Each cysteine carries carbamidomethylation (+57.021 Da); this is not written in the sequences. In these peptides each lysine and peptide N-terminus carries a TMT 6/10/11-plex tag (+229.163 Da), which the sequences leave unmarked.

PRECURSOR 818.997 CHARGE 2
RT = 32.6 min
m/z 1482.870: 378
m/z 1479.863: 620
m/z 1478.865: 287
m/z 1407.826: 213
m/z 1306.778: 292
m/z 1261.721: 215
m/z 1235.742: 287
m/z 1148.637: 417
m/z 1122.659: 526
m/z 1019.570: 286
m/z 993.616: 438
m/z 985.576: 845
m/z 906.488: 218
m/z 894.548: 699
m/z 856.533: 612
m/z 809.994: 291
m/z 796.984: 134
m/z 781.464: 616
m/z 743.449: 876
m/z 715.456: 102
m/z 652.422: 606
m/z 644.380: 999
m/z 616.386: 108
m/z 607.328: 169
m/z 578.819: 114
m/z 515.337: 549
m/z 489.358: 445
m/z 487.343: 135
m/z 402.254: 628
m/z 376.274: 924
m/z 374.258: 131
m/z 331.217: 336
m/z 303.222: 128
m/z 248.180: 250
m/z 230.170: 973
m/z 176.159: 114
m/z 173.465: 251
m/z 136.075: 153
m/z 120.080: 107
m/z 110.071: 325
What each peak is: y(1) +K (376.274), y(2) +I (489.358), y(3) +Y (652.422), y(4) +E (781.464), y(5) +I (894.548), y(6) +V (993.616), y(7) +E (1122.659), y(8) +I (1235.742), y(9) +A (1306.778), b(1) +T (331.217), b(2) +A (402.254), b(3) +I (515.337), b(4) +E (644.380), b(5) +V (743.449), b(6) +I (856.533), b(7) +E (985.576), b(8) +Y (1148.637), b(9) +I (1261.721), a(1) (303.222), a(2) (374.258), a(3) (487.343), a(4) (616.386), a(5) (715.456), prec-H2O++ (809.994), Y immonium (136.075), whole tag (230.170)
Candidate peptides:
- TAIEVIEYIK (prob. 99%)
PTMs: only the fixed ones; Molecular formula: C71[13C]8H131N13[15N]2O21; Calculated monoisotopic mass: 1635.9853 Da; Matched intensity: 78%; Backbone bonds with an ion: 9 of 9

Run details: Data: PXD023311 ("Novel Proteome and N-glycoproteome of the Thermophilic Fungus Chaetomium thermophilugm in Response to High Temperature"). Derived from Thermochaetoides thermophila. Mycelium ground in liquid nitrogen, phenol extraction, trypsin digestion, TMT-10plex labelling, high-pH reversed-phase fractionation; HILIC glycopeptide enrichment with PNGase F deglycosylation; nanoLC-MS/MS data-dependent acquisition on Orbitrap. Sample conditions: strain: CGMCC 3.17990; material: mycelium; medium: CCM medium; time: 3 days growth; temperature: 30, 50 and 55 °C mixed in one TMT set; fraction: 5. The peptides come from proteins digested with trypsin. Mass spectrometer: Q Exactive Plus. Fragmentation method: HCD.